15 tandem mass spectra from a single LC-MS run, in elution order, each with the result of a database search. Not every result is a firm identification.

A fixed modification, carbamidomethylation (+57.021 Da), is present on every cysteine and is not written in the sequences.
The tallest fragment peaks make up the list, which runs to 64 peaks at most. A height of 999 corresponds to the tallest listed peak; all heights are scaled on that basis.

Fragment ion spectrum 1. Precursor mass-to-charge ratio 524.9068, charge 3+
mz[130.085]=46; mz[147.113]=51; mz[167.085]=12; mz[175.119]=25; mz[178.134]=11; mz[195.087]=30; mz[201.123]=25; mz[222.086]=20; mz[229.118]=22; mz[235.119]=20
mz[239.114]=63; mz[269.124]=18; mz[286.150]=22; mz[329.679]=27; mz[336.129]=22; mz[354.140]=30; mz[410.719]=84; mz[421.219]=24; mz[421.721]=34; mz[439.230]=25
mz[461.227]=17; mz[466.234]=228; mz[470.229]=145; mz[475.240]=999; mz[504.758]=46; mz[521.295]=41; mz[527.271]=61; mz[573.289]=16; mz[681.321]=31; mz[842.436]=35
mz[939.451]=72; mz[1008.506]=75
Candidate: IDTHPS(+79.97)PSHSSTVK (firm, 99%)
Modified residues: phosphorylation on S6 | Share of listed intensity explained: 19% | From protein: THO complex subunit 2 (THOC2, Q8NI27)
Assignments: 147.113 is y1, 521.295 is y5, 329.679 is y6 2+, 842.436 is y8, 421.721 is y8 2+, 229.118 is b2, 130.085 is y1-NH3, 1008.506 is y10-H3PO4, 504.758 is y10-H3PO4 2+, 573.289 is y11-H3PO4 2+, 681.321 is y13-H3PO4 2+, 201.123 is a2

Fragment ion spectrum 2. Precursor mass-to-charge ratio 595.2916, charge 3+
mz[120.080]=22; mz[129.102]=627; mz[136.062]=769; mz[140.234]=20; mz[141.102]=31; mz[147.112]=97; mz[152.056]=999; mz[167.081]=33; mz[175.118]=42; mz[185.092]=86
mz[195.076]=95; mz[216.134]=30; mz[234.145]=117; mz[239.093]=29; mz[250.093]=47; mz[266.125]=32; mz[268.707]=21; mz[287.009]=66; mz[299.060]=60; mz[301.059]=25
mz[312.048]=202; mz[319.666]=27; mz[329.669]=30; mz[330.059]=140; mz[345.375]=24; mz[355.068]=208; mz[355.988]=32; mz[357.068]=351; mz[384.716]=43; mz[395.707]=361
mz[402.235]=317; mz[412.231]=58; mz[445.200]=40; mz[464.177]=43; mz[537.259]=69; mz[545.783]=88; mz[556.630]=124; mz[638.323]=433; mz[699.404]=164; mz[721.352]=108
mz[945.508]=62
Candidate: KSGGDFKPTS(+79.97)PSLPASK (good, 90%)
Modified residues: phosphorylation on S10 | Share of listed intensity explained: 24% | From protein: Sickle tail protein homolog (KIAA1217, Q5T5P2)
Assignments: 147.112 is y1, 234.145 is y2, 402.235 is y4, 699.404 is y7, 216.134 is b2, 445.200 is b5, 129.102 is y1-H2O, 384.716 is y8-H3PO4 2+, 120.080 is immonium F

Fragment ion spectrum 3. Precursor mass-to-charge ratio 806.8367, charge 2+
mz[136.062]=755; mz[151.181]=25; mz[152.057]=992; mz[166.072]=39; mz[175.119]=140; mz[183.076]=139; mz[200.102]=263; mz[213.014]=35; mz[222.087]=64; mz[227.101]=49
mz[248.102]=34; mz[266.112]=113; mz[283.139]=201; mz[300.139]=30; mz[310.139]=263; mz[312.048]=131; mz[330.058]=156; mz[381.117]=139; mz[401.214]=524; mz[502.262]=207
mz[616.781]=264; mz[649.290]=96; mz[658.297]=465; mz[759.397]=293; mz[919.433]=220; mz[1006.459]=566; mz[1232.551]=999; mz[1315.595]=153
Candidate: AQT(+79.97)PESCGSLTPER (firm, 99%)
Modified residues: phosphorylation on T3 | Share of listed intensity explained: 63% | From protein: Filamin A-interacting protein 1-like (FILIP1L, Q4L180)
Assignments: 175.119 is y1, 401.214 is y3, 502.262 is y4, 759.397 is y7, 919.433 is y8, 1006.459 is y9, 1232.551 is y11, 616.781 is y11 2+, 200.102 is b2, 381.117 is b3, 1315.595 is y12-H3PO4, 658.297 is y12-H3PO4 2+, 183.076 is b2-NH3, 283.139 is b3-H3PO4, 227.101 is int(PE)

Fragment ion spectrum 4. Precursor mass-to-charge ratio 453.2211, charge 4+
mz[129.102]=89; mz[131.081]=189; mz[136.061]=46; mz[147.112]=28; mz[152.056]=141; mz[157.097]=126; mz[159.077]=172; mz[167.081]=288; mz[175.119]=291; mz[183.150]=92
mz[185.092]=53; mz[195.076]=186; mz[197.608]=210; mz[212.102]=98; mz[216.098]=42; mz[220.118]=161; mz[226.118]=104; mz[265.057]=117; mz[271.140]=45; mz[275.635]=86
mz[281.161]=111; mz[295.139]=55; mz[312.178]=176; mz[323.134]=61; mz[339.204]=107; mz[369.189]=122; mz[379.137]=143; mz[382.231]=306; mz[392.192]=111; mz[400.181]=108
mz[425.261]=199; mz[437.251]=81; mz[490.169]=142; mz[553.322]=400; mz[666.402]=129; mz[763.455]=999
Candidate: ASPS(+79.97)PQPSSQPLQIHR (tentative, 60%); alternatively AS(+79.97)PSPQPSSQPLQIHR (speculative, 10%); alternatively ASPSPQPS(+79.97)SQPLQIHR (speculative, 10%); alternatively ASPSPQPSS(+79.97)QPLQIHR (speculative, 5%)
The peaks do not settle the modification site.
From protein: Echinoderm microtubule-associated protein-like 4 (EML4, Q9HC35)
Assignments (best match): 175.119 is y1, 312.178 is y2, 425.261 is y3, 553.322 is y4, 666.402 is y5, 763.455 is y6, 382.231 is y6 2+, 159.077 is b2, 131.081 is a2, 157.097 is int(SP-CO), 167.081 is int(SP-H2O), 185.092 is int(SP), 216.098 is int(SQ), 226.118 is int(PQ), 265.057 is int(PS(+79.97)), 339.204 is int(QPL), 400.181 is int(QPSS), 490.169 is int(PS(+79.97)PQ)

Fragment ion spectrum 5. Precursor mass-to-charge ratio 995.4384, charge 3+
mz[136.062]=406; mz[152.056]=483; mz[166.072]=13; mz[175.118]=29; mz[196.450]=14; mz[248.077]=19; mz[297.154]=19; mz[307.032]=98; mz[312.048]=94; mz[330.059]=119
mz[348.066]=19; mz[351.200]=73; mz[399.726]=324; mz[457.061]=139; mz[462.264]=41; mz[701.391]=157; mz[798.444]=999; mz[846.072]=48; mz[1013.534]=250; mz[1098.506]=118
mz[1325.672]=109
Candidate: TKDQPDGSSLS(+79.97)PAQS(+79.97)PSQSQPPAASSLR (tentative, 45%); alternatively T(+79.97)KDQPDGSSLSPAQS(+79.97)PSQSQPPAASSLR (speculative, 15%); alternatively TKDQPDGSS(+79.97)LSPAQS(+79.97)PSQSQPPAASSLR (speculative, 10%); alternatively TKDQPDGS(+79.97)SLSPAQS(+79.97)PSQSQPPAASSLR (speculative, 10%)
The peaks do not settle the modification site.
From protein: Myosin phosphatase Rho-interacting protein (MPRIP, Q6WCQ1)
Assignments (best match): 175.118 is y1, 462.264 is y4, 701.391 is y7, 351.200 is y7 2+, 798.444 is y8, 399.726 is y8 2+, 1013.534 is y10, 1325.672 is y13, 1098.506 is b11-H3PO4, 297.154 is int(PAQ)

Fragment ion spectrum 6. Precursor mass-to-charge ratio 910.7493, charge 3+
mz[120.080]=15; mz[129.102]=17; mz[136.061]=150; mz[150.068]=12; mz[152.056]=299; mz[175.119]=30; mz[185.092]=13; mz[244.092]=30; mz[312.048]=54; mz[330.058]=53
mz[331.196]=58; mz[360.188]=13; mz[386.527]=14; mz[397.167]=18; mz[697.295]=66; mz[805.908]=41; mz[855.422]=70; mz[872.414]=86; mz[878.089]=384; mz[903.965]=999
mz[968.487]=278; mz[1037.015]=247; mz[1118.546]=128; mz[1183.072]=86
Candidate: S(+79.97)PTEYHEPVYANPFYRPTTPQR (tentative, 60%); alternatively SPT(+79.97)EYHEPVYANPFYRPTTPQR (speculative, 30%)
The peaks do not settle the modification site.
From protein: Palmdelphin (PALMD, Q9NP74)
Assignments (best match): 175.119 is y1, 805.908 is y13 2+, 903.965 is y15 2+, 968.487 is y16 2+, 1037.015 is y17 2+, 1118.546 is y18 2+, 1183.072 is y19 2+, 397.167 is b4-H3PO4, 697.295 is b6-H3PO4, 878.089 is precursor-H3PO4 3+, 360.188 is int(PVY), 120.080 is immonium F

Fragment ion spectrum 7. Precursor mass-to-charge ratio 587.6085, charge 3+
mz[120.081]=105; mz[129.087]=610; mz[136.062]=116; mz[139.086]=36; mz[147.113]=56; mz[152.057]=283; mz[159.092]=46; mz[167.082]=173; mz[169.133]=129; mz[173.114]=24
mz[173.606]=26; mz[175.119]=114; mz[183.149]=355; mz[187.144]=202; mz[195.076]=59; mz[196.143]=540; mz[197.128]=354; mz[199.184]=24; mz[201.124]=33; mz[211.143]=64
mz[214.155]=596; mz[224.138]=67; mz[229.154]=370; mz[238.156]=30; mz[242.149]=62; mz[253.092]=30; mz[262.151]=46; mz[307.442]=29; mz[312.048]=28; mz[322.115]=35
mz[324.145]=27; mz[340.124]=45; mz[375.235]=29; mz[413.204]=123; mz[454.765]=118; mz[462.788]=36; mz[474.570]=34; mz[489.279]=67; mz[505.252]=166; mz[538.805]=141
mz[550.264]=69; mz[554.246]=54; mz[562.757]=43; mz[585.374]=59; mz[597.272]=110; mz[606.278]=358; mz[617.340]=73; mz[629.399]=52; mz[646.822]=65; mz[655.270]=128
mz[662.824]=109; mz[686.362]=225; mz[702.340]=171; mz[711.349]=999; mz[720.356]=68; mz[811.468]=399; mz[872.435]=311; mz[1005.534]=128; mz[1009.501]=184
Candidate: QIPISDHWS(+79.97)QNLSR (firm, 99%)
Modified residues: phosphorylation on S9 | Share of listed intensity explained: 49% | From protein: Dual specificity protein phosphatase 9 (DUSP9, Q99956)
Assignments: 175.119 is y1, 262.151 is y2, 375.235 is y3, 489.279 is y4, 617.340 is y5, 554.246 is y8 2+, 655.270 is y10 2+, 242.149 is b2, 686.362 is y6-H3PO4, 872.435 is y7-H3PO4, 1009.501 is y8-H3PO4, 505.252 is y8-H3PO4 2+, 606.278 is y10-H3PO4 2+, 662.824 is y11-H3PO4 2+, 711.349 is y12-H3PO4 2+, 224.138 is b2-H2O, 214.155 is a2, 183.149 is int(IP-CO), 201.124 is int(IS), 211.143 is int(IP), 253.092 is int(DH), 322.115 is int(SDH-H2O), 324.145 is int(HW), 340.124 is int(SDH), 413.204 is int(PISD), 550.264 is int(PISDH), 159.092 is immonium W

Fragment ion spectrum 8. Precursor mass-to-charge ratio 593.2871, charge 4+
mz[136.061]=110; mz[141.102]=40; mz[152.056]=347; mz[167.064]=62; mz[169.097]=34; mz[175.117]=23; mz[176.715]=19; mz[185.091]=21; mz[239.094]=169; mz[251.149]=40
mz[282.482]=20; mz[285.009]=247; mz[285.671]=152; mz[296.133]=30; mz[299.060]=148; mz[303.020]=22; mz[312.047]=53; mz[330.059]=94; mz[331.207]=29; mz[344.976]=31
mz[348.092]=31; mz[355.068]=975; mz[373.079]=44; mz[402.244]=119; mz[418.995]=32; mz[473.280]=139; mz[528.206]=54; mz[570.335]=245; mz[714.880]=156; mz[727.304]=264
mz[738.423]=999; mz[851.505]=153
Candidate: S(+79.97)PTMEQAVQTASAHLPAPAAVGR (tentative, 50%); alternatively SPT(+79.97)MEQAVQTASAHLPAPAAVGR (speculative, 25%); alternatively SPTMEQAVQTAS(+79.97)AHLPAPAAVGR (speculative, 10%); alternatively SPTMEQAVQT(+79.97)ASAHLPAPAAVGR (speculative, 5%)
The peaks do not settle the modification site.
From protein: Protein LSM14 homolog A (LSM14A, Q8ND56)
Assignments (best match): 175.117 is y1, 331.207 is y3, 402.244 is y4, 473.280 is y5, 570.335 is y6, 285.671 is y6 2+, 738.423 is y8, 851.505 is y9, 714.880 is y15-H2O 2+, 348.092 is b3-H2O, 528.206 is b5-H3PO4, 727.304 is b7-H3PO4, 141.102 is int(PA-CO), 169.097 is int(PA), 251.149 is int(HL), 296.133 is int(SAH)

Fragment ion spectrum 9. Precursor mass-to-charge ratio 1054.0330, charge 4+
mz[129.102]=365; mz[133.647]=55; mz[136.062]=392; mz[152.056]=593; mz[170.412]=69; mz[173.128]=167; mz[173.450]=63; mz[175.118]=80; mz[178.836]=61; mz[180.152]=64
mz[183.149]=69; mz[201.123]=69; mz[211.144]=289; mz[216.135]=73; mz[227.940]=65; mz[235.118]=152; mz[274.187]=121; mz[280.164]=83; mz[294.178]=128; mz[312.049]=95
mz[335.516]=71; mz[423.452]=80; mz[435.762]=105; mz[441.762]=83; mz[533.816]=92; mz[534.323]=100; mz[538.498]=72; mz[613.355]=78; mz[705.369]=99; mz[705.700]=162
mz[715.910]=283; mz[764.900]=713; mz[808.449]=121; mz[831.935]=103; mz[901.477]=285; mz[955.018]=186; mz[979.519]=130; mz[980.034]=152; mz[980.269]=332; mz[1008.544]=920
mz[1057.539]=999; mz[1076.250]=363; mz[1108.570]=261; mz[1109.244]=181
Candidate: TVPLFPHPPVPSLSTSESKPPPQPS(+79.97)PPTS(+79.97)PVRTPLEVR (tentative, 45%); alternatively TVPLFPHPPVPSLSTSESKPPPQPS(+79.97)PPT(+79.97)SPVRTPLEVR (speculative, 5%); alternatively TVPLFPHPPVPSLSTSESKPPPQPS(+79.97)PPTSPVRT(+79.97)PLEVR (speculative, 5%)
The peaks do not settle the modification site.
Assignments (best match): 175.118 is y1, 274.187 is y2, 613.355 is y5, 435.762 is y7 2+, 533.816 is y9 2+, 764.900 is y13 2+, 201.123 is b2, 715.910 is y13-H3PO4 2+, 1057.539 is y19-H3PO4 2+, 280.164 is b3-H2O, 173.128 is a2, 294.178 is int(PPV)

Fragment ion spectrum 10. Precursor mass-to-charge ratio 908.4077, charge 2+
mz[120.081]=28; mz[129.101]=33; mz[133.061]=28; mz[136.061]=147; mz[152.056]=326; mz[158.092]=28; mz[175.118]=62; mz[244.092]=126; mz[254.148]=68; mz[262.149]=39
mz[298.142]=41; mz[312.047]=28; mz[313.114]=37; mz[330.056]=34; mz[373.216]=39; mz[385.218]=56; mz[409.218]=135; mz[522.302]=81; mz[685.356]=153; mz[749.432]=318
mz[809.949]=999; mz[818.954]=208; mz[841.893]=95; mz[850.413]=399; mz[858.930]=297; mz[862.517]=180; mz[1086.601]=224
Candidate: DQS(+79.97)TSMSHINLLFSR (tentative, 55%); alternatively DQST(+79.97)SMSHINLLFSR (speculative, 20%); alternatively DQSTS(+79.97)MSHINLLFSR (speculative, 20%)
The peaks do not settle the modification site.
From protein: Protein FAM171A1 (FAM171A1, Q5VUB5)
Assignments (best match): 175.118 is y1, 262.149 is y2, 409.218 is y3, 522.302 is y4, 749.432 is y6, 862.517 is y7, 1086.601 is y9, 244.092 is b2, 158.092 is y1-NH3, 841.893 is y14-H2O 2+, 313.114 is b3-H3PO4, 120.081 is immonium F

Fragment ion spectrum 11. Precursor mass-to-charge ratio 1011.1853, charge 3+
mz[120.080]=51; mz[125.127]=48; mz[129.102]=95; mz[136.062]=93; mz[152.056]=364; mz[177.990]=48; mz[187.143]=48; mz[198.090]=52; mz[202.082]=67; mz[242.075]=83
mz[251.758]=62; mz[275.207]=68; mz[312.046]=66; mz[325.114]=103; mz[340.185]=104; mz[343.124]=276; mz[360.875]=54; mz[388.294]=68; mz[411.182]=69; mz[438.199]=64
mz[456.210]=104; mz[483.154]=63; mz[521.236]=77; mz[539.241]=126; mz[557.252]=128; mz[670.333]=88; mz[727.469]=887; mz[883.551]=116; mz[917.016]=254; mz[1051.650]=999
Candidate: DGSTLTLQTPSS(+79.97)PILCTQPAGVPEILKK (tentative, 50%); alternatively DGSTLTLQTPSSPILCT(+79.97)QPAGVPEILKK (speculative, 5%)
The peaks do not settle the modification site.
Assignments (best match): 275.207 is y2, 388.294 is y3, 727.469 is y6, 1051.650 is y10, 129.102 is y1-H2O, 917.016 is y17-H3PO4 2+, 242.075 is b3-H2O, 343.124 is b4-H2O, 456.210 is b5-H2O, 557.252 is b6-H2O, 340.185 is int(PEI)

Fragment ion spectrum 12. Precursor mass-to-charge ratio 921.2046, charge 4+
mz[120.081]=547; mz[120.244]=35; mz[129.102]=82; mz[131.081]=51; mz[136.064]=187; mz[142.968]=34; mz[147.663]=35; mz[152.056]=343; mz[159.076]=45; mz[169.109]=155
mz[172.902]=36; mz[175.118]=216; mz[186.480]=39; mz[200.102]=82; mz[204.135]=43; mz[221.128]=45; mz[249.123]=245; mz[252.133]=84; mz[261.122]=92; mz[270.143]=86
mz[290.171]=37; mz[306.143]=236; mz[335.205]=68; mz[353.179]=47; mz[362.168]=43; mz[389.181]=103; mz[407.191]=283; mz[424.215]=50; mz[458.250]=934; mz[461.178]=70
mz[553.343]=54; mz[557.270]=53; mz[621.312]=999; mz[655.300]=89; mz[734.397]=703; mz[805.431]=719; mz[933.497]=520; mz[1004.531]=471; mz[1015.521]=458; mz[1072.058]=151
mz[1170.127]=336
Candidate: SAFTPATATGSS(+79.97)PSPVLGQGEKVEGLQAQALYPWR (tentative, 40%); alternatively SAFTPATATGSSPS(+79.97)PVLGQGEKVEGLQAQALYPWR (speculative, 25%); alternatively SAFTPATATGS(+79.97)SPSPVLGQGEKVEGLQAQALYPWR (speculative, 10%); alternatively SAFTPATAT(+79.97)GSSPSPVLGQGEKVEGLQAQALYPWR (speculative, 5%)
The peaks do not settle the modification site.
From protein: Intersectin-1 (ITSN1, Q15811)
Assignments (best match): 175.118 is y1, 458.250 is y3, 621.312 is y4, 734.397 is y5, 805.431 is y6, 933.497 is y7, 1004.531 is y8, 1015.521 is y18 2+, 1072.058 is y19 2+, 1170.127 is y21 2+, 159.076 is b2, 306.143 is b3, 407.191 is b4, 389.181 is b4-H2O, 557.270 is b6-H2O, 131.081 is a2, 200.102 is int(QA), 221.128 is int(FT-CO), 249.123 is int(FT), 252.133 is int(TPA-H2O), 261.122 is int(YP), 270.143 is int(TPA), 120.081 is immonium F

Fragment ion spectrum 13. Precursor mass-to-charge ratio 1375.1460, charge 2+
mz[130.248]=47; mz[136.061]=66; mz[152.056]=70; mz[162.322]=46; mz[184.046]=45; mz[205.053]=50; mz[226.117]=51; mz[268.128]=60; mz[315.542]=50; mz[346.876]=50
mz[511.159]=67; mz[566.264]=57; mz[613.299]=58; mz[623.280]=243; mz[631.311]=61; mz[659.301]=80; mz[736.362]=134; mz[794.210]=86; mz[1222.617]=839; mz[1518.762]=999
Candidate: T(+79.97)PSYSISSTLNPQAPEFILGCTASK (tentative, 50%); alternatively TPS(+79.97)YSISSTLNPQAPEFILGCTASK (speculative, 10%); alternatively TPSYS(+79.97)ISSTLNPQAPEFILGCTASK (speculative, 5%); alternatively TPSYSISS(+79.97)TLNPQAPEFILGCTASK (speculative, 5%)
The peaks do not settle the modification site.
Assignments (best match): 566.264 is y5, 623.280 is y6, 736.362 is y7, 1222.617 is y11, 1518.762 is y14, 268.128 is b3-H3PO4, 511.159 is b4-H2O, 631.311 is b6-H3PO4, 226.117 is int(PQ)

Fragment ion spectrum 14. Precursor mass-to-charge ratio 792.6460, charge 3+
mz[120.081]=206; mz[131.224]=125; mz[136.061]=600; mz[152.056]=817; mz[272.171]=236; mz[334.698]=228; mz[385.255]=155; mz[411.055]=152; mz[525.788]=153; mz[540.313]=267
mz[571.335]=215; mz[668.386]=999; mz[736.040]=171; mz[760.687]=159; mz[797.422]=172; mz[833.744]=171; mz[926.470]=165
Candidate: SGSS(+79.97)PSQS(+79.97)PCSDLEEPWLPR (speculative, 30%); alternatively S(+79.97)GSSPSQS(+79.97)PCSDLEEPWLPR (speculative, 10%); alternatively SGSSPSQS(+79.97)PCS(+79.97)DLEEPWLPR (speculative, 10%); alternatively SGSSPS(+79.97)QS(+79.97)PCSDLEEPWLPR (speculative, 5%)
The peaks do not settle the modification site.
Assignments (best match): 272.171 is y2, 385.255 is y3, 571.335 is y4, 668.386 is y5, 334.698 is y5 2+, 797.422 is y6, 926.470 is y7

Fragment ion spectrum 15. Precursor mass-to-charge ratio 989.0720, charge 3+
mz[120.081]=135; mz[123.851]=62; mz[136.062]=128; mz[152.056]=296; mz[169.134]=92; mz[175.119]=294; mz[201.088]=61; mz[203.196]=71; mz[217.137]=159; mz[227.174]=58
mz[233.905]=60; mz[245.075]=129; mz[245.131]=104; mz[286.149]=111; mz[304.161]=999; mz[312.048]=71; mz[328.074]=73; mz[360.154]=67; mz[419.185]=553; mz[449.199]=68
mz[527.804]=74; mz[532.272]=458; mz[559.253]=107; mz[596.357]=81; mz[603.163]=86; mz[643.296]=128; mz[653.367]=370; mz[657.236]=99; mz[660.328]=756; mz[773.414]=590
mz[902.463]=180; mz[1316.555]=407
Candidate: LMAEQVMEDEFDLDS(+79.97)DDELQIDER (good, 90%)
Modified residues: phosphorylation on S15 | Share of listed intensity explained: 73% | From protein: Histone lysine demethylase PHF8 (PHF8, Q9UPP1)
Assignments: 175.119 is y1, 304.161 is y2, 419.185 is y3, 532.272 is y4, 660.328 is y5, 773.414 is y6, 902.463 is y7, 245.131 is b2, 286.149 is y2-H2O, 643.296 is y5-NH3, 1316.555 is y11-H3PO4, 217.137 is a2, 201.088 is int(AE), 245.075 is int(ED), 120.081 is immonium F

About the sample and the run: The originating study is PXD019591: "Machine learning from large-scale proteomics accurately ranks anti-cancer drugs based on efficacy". The sample was taken from Homo sapiens. The sample: material: cancer cell line. The digestion used trypsin. Instrument of acquisition: Q Exactive Plus.